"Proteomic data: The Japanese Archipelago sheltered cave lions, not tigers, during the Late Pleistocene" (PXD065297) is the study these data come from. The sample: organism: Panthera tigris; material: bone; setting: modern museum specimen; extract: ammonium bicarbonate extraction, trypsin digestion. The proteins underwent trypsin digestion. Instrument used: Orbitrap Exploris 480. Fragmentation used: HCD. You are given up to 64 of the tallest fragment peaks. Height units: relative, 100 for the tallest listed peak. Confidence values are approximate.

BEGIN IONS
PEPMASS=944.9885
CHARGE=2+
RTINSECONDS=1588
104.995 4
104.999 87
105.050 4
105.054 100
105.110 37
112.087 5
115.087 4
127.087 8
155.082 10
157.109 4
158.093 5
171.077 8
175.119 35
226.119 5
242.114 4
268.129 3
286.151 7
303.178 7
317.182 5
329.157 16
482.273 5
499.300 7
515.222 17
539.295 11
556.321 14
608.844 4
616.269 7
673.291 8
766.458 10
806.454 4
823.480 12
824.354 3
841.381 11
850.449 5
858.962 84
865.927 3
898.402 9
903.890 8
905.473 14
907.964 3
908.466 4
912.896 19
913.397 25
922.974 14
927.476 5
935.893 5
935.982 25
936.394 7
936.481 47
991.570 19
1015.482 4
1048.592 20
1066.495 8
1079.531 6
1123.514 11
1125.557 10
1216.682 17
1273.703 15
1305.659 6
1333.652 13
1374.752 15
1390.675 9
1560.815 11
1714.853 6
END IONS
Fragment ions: 112.087 [imm. R-NH3], 127.087 [int(GP-CO)], 155.082 [int(GP)], 157.109 [y1-H2O], 158.093 [y1-NH3], 175.119 [y1], 226.119 [int(GPA)], 286.151 [y3-NH3], 303.178 [y3], 329.157 [b3], 482.273 [y5-NH3], 499.300 [y5], 515.222 [b5], 539.295 [y6-NH3], 556.321 [y6], 608.844 [y14++], 616.269 [b6], 673.291 [b7], 766.458 [y8], 806.454 [y9-NH3], 823.480 [y9], 824.354 [b9-NH3], 841.381 [b9], 850.449 [y19-NH3++], 858.962 [y19++], 898.402 [b10], 907.964 [y20-NH3++], 908.466 [y20-NH3++ M+1], 935.982 [p-H2O++], 936.481 [p-NH3++], 991.570 [y11], 1048.592 [y12], 1066.495 [b12], 1123.514 [b13], 1216.682 [y14], 1273.703 [y15], 1305.659 [a15], 1333.652 [b15], 1374.752 [y16], 1390.675 [b16], 1560.815 [y18], 1714.853 [b20]
Best hit: GDRGETGPAGPAGPIGPVGAR, confident, 99%
Modifications: none; Elemental formula: C79H129N27O27; Theoretical neutral mass: 1887.9551 Da; Precursor error: +3.9 ppm; Observed mass: 1887.962 Da; Specificity: one end was not made by the enzyme; Order not fixed by the main ion series: G1-D2, G4-E5, P8-A9, P11-A12, P14-I15, P17-V18, G19-A20